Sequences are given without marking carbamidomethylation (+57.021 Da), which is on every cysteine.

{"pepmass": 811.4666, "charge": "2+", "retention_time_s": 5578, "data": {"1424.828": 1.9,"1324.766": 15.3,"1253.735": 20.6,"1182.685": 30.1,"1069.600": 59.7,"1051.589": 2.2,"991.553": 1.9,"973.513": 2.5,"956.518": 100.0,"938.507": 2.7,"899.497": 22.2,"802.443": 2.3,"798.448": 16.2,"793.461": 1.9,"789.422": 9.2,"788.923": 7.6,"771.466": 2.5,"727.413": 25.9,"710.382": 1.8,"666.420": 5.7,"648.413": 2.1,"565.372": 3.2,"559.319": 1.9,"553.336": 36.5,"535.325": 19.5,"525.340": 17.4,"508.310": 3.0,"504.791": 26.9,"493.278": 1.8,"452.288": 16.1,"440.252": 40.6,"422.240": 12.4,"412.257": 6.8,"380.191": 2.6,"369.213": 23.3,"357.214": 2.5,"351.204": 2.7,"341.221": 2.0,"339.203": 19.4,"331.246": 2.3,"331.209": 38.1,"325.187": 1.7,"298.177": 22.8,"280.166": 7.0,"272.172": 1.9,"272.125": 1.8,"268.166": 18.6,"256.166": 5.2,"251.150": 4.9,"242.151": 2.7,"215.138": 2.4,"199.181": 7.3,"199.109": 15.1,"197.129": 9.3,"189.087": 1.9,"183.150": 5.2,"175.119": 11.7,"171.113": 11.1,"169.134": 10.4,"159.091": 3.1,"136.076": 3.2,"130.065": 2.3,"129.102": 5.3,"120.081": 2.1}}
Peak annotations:
int PV-CO 169.134
a2 171.113
y1 175.119
int PV 197.129
b2 199.109
int VAA 242.151
int AAL 256.166
int PVA 268.166
int DGV 272.125
b3-H2O 280.166
b3 298.177
y3 331.209
int PVAA 339.203
a4 341.221
b4-H2O 351.204
b4 369.213
a5 412.257
b5-H2O 422.240
b5 440.252
int PVAAL 452.288
a6 525.340
b6-H2O 535.325
b6 553.336
y5 559.319
int PVAALI 565.372
b7-H2O 648.413
b7 666.420
y7-NH3 710.382
y7 727.413
y8 798.448
y9 899.497
y10-H2O 938.507
y10 956.518
y11-H2O 1051.589
y11 1069.600
y12 1182.685
y13 1253.735
y14 1324.766
ID: TPVAALIGTAPALDGVR - 0.99
Mods: none
Chemical formula: C72H124N20O22
Calculated mass: 1620.9199 Da
Mass error: -0.8 ppm
Protein: Thioredoxin reductase (Pden_1423, A1B1Y0)
Measured neutral mass: 1620.919 Da
Stretches of unproven order: T1-P2, P11-A12, L13-D14, G15-V16

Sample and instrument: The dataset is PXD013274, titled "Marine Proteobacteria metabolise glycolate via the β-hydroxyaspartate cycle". The sample was sourced from Paracoccus denitrificans PD1222. The sample: strain: PD1222; material: cells; time: mid-exponential phase; extract: SDS lysate, tryptic peptides (SP3). Digestion enzyme: trypsin. Instrument for these spectra: Q Exactive.